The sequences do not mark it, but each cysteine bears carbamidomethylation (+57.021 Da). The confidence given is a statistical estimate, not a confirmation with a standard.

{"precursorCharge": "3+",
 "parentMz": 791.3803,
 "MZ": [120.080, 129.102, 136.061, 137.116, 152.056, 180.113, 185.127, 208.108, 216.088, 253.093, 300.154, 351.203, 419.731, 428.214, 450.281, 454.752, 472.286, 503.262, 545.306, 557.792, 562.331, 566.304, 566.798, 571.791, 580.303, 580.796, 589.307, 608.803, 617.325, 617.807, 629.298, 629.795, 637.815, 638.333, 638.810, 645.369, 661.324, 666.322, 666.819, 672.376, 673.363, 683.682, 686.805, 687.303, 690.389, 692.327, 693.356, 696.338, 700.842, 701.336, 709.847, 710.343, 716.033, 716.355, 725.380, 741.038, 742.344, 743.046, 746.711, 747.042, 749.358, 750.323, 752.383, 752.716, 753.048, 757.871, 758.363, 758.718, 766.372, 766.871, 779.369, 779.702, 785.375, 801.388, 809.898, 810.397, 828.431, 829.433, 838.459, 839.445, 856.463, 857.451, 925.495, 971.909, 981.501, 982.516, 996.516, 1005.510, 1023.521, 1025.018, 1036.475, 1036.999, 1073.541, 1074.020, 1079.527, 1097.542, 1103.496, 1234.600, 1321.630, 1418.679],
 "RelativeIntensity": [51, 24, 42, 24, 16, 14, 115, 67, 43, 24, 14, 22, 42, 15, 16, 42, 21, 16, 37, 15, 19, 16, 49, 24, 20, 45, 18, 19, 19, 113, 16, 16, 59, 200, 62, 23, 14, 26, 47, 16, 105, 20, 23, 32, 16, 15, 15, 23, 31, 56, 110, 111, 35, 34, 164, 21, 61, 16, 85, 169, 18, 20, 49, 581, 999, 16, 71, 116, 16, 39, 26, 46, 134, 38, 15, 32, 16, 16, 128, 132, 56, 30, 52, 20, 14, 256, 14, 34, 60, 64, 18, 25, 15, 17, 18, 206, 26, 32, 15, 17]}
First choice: QPGLR[+10.0083]QPS[+79.9663]PSHDGSLSPLQDR[+10.0083]
Estimated probability: 0.98
Next best: none in contention
Modifications: a heavy SILAC label on R5, phosphorylation on S8 and a heavy SILAC label on R21; Mass error: +0.3 ppm; Order taken from the database: Q1-P2, G3-R5, P7-S8, S16-L18
Matched peaks:
- y1+ +R[+10.0083], 185.127
- y2+ +D, 300.154
- y3+ +Q, 428.214
- y6+ +SPL, 725.380
- y7+ +L, 838.459
- y7++, 419.731
- y8+ +S, 925.495
- y9+ +G, 982.516
- y10+ +D, 1097.542
- y11+ +H, 1234.600
- y11++, 617.807
- y12+ +S, 1321.630
- y12++, 661.324
- y13+ +P, 1418.679
- y13++, 709.847
- y19++, 1074.020
- b5+, 562.331
- b6+ +Q, 690.389
- b19++, 1036.999
- y10-H2O+, 1079.527
- y11-H2O++, 608.803
- y13-H2O++, 700.842
- y13-NH3++, 701.336
- y18-H3PO4++, 996.516
- y18-H2O++, 1036.475
- y19-H3PO4++, 1025.018
- y20-H3PO4++, 1073.541
- b2-H2O+, 208.108
- b5-NH3+, 545.306
- b6-H2O+, 672.376
- b6-NH3+, 673.363
- b8-H3PO4+, 856.463
- b11-H3PO4++, 589.307
- b11-H2O++, 629.298
- b12-H2O++, 686.805
- b12-NH3++, 687.303
- parent-H3PO4+++, 758.718
- parent-H2O+++, 785.375
- internal-HD, 253.093
- b11-H2O++ 13C, 629.795
- y13++ 13C, 710.343

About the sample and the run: The analysed material came from Homo sapiens. Acquisition was done on Orbitrap Fusion.